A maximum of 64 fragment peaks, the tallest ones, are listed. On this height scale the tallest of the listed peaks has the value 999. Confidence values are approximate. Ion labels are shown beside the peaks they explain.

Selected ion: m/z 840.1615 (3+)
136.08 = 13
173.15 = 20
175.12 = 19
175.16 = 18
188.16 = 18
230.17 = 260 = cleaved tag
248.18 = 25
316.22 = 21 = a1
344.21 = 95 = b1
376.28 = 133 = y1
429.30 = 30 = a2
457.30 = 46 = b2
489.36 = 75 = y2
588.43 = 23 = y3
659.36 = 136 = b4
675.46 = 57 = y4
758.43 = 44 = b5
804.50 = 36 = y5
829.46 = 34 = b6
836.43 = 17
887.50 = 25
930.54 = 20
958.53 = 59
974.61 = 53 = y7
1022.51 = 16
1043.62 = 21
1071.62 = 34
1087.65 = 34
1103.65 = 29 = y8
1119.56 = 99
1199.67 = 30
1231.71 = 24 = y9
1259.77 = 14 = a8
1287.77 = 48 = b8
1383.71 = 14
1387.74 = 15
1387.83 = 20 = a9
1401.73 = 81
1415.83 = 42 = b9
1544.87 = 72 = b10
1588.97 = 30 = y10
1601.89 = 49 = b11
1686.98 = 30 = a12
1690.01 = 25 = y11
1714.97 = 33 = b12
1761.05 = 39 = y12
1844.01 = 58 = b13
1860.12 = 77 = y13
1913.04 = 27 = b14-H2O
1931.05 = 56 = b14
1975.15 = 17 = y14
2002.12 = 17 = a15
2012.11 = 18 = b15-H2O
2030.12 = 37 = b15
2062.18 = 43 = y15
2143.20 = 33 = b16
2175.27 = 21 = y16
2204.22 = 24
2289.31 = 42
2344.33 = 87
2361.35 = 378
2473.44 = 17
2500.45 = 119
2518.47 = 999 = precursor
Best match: [TMT6plex]-NLSDVATK[TMT6plex]QEGLESVLK[TMT6plex]
Confidence: almost certain
PTMs: a TMT 6/10/11-plex tag on the N-terminus, a TMT 6/10/11-plex tag on K8 and a TMT 6/10/11-plex tag on K17; Chemical formula: C102[13C]12H195N24[15N]3O35; Calculated monoisotopic mass: 2517.4623 Da; Precursor mass error: +0.2 ppm; Share of listed intensity explained: 70%; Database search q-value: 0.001; Protein: Junction plakoglobin (JUP, P14923); Protein's organism: Homo sapiens; Neutral mass: 2517.463 Da; Stretches of unproven order: none

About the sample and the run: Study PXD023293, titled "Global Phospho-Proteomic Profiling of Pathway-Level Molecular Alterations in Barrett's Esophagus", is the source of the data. The biological material was derived from Homo sapiens. Experimental condition: material: esophageal biopsy; multiplexed: Barrett's esophagus, paired adjacent normal and non-Barrett's control biopsies. Proteins were proteolysed with trypsin. Instrument of acquisition: Q Exactive HF-X. Where isotope peaks gave a fragment's charge, it was converted to its singly charged m/z.